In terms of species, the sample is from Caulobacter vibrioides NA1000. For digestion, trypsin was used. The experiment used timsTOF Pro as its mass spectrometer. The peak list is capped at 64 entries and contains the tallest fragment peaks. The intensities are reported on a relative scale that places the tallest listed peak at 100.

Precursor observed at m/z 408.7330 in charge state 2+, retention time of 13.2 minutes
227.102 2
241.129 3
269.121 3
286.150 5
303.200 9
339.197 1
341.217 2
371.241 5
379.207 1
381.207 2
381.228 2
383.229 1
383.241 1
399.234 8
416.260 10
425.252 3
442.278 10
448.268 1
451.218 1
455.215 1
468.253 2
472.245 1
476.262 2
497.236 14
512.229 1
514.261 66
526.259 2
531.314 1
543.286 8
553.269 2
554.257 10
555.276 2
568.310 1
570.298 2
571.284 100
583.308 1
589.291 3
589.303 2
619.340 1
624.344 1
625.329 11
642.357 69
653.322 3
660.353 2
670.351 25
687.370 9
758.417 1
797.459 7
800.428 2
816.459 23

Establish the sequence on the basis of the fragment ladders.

Neutral mass 815.451 Da (precursor m/z 408.7330, 2+).

y series, C-terminal residue first, counted from water plus a proton (19.018):
y? 303.200: +284.182 = a gap (could be K + R, in either order)
y? 531.314: +228.114 = a gap (could be D + L/I, or E + V, in either order)
y? 660.353: +129.039 = E
Spacing between the final y ion and MH+: 156.11 = R

Stepping through the b ions from the N-terminus, beginning from a proton (1.007):
b2 286.150: +285.143 = a gap (could be E + R, or V + W, in either order)
b3 399.234: +113.084 = L/I
b4 514.261: +115.027 = D
b5 571.284: +57.023 = G
b6 670.351: +99.067 = V
End of the b ladder to MH+ - H2O: 128.10 = K

The matched sequence, RELDGVK, has a theoretical mass of 815.450 Da. The masses do not tell L from I, so that choice is not read from the ladders.

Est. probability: 99%
Matched peaks: y3 = 303.200; y5 = 531.314; y6 = 660.353; b2 = 286.150; b3 = 399.234; b4 = 514.261; b5 = 571.284; b6 = 670.351; b2-NH3 = 269.121; b3-H2O = 381.228; b4-NH3 = 497.236; b5-H2O = 553.269; b5-NH3 = 554.257; b6-NH3 = 653.322; a3 = 371.241; a5 = 543.286; a6 = 642.357; p = 816.459